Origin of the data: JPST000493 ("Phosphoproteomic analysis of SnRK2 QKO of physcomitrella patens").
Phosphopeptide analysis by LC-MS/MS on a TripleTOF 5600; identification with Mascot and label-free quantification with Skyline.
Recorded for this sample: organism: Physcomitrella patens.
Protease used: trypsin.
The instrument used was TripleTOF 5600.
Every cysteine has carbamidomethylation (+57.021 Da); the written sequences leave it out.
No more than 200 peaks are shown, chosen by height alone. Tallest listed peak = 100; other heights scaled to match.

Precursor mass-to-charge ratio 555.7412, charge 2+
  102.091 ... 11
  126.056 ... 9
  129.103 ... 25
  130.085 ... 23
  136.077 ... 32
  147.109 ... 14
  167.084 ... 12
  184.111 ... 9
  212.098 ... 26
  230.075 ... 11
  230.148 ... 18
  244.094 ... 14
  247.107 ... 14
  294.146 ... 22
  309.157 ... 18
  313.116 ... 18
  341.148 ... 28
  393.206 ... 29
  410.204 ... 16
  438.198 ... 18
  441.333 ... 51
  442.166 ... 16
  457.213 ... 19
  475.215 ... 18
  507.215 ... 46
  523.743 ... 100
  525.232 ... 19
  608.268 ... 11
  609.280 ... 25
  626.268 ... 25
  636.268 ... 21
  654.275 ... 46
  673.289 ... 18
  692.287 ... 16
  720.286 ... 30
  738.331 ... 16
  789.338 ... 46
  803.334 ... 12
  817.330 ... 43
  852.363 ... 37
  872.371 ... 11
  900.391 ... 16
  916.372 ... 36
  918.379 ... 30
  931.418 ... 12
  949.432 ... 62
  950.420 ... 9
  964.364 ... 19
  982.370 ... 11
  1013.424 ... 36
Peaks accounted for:
y1-H2O 129.10
y1-NH3 130.09
imm Y 136.08
y2 294.15
b3 309.16
int. PNE 341.15
a4 410.20
b4 438.20
y3 457.21
y8-CH4SO 2+ 475.22
y8 2+ 507.22
precursor-CH4SO 2+ 523.74
b5 525.23
b6-H2O 636.27
b6 654.28
y5 673.29
int. PNESEY 720.29
y6-CH4SO 738.33
a7 789.34
b7 817.33
y7 916.37
y8-CH4SO 949.43
b8 964.36
y8 1013.42
Rank 1: PPNESEYM(+15.99)K (99%)
PTMs: oxidation on M8; Error: -1.9 ppm; Bonds covered: 8 of 8; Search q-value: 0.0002